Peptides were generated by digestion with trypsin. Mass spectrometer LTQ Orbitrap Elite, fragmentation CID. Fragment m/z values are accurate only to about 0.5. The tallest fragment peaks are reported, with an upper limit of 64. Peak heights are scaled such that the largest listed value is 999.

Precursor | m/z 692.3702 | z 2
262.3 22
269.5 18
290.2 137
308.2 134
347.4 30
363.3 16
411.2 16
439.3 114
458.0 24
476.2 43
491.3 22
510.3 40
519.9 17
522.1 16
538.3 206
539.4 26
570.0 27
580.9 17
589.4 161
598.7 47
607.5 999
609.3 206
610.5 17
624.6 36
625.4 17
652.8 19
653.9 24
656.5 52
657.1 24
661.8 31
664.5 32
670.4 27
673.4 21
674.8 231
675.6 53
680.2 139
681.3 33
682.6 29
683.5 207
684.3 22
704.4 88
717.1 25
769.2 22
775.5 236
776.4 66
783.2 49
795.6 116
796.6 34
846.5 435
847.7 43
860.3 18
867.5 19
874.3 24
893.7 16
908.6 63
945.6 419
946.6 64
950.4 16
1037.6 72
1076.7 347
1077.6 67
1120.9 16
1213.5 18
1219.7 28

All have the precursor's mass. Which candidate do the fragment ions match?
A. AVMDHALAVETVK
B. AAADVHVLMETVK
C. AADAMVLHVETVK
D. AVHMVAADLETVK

Select D (AVHMVAADLETVK).

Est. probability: 0.99
Fragment annotation: 290.2: b3-H2O; 308.2: b3; 439.3: b4; 476.2: y4; 510.3: a5; 538.3: b5; 539.4: b5 13C; 589.4: y5; 607.5: y11++; 609.3: b6; 610.5: b6 13C; 657.1: y12++; 680.2: b7; 681.3: b7 13C; 683.5: parent-H2O++; 704.4: y6; 775.5: y7; 776.4: y7 13C; 795.6: b8; 796.6: b8 13C; 846.5: y8; 908.6: b9; 945.6: y9; 946.6: y9 13C; 1037.6: b10; 1076.7: y10; 1077.6: y10 13C; 1219.7: b12-H2O